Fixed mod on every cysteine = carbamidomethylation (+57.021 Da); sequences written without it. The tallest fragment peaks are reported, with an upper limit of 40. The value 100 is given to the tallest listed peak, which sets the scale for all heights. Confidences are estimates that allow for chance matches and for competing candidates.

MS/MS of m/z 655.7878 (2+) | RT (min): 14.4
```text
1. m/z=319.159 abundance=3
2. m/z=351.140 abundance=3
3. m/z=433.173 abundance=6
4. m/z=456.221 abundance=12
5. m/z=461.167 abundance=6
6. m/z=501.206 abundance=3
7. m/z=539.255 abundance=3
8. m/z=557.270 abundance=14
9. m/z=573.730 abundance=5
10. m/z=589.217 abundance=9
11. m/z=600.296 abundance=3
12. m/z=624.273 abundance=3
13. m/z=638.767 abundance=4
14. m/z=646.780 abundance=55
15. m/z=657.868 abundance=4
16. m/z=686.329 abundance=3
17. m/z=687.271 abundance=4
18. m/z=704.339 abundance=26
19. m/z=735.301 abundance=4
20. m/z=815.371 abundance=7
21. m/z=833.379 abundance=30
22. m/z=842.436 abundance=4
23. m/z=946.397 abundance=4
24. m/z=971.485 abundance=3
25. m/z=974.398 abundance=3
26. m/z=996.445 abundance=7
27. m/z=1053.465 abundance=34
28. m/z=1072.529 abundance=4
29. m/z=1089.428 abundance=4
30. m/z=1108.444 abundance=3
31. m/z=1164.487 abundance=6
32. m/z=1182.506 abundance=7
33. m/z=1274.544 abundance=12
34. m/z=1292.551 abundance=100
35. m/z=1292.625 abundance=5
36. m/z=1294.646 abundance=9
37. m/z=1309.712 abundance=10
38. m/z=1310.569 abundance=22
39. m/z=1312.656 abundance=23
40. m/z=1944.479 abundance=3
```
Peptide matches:
#1 QEGYEFTHDGK - very strong, 99%
PTMs: none | Chemical formula: C57H79N15O21 | Calculated monoisotopic mass: 1309.5575 Da | Error: +2.7 ppm | Cleavages seen: 8 of 10 | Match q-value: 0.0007 | Observed mass: 1309.561 Da | Residues the ladder does not order: D9-K11
Fragment annotation:
319.159	y(3)
456.221	y(4)
461.167	b(4)-NH3
539.255	y(5)-H2O
557.270	y(5)
573.730	b(10)-H2O++
646.780	parent-H2O++
686.329	y(6)-H2O
704.339	y(6)
815.371	y(7)-H2O
833.379	y(7)
974.398	b(8)-H2O
996.445	y(8)
1053.465	y(9)
1089.428	b(9)-H2O
1164.487	y(10)-H2O
1182.506	y(10)
1310.569	parent

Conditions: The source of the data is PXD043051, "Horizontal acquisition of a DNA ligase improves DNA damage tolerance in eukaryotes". organism=Adineta vaga. Experimental condition: material: whole animal soluble protein extract. The protease here was trypsin. Run on timsTOF Pro.